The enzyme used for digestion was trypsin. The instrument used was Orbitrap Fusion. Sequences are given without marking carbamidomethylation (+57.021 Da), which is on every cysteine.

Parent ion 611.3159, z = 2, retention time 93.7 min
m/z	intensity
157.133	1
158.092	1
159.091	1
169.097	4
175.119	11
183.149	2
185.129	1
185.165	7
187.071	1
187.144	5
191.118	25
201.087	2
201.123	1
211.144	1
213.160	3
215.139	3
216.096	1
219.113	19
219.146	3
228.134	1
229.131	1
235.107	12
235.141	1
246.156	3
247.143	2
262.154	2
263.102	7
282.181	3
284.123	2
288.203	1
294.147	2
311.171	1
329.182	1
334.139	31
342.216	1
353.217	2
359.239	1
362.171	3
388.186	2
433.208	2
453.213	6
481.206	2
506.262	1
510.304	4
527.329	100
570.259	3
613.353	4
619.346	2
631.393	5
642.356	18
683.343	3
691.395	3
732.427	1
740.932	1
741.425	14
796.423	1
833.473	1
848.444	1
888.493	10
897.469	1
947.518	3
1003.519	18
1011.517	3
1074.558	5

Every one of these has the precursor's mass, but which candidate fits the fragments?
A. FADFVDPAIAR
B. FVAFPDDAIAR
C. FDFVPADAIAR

FADFVDPAIAR (A).

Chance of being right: 99%
Ion assignments:
ion	m/z
internal-AI-28	157.133
y1-17	158.092
internal-PA	169.097
y1	175.119
internal-AI	185.129
internal-AD	187.071
a2	191.118
b2	219.113
y2-17	229.131
internal-DF-28	235.107
y2	246.156
internal-FV	247.143
internal-DF	263.102
internal-PAI	282.181
internal-DPA	284.123
b3	334.139
y3-17	342.216
internal-PAIA	353.217
y3	359.239
internal-DFV	362.171
internal-ADFV	433.208
a4	453.213
b4	481.206
y5-17	510.304
y5	527.329
y6	642.356
y7	741.425
y8	888.493
y9	1003.519
y10	1074.558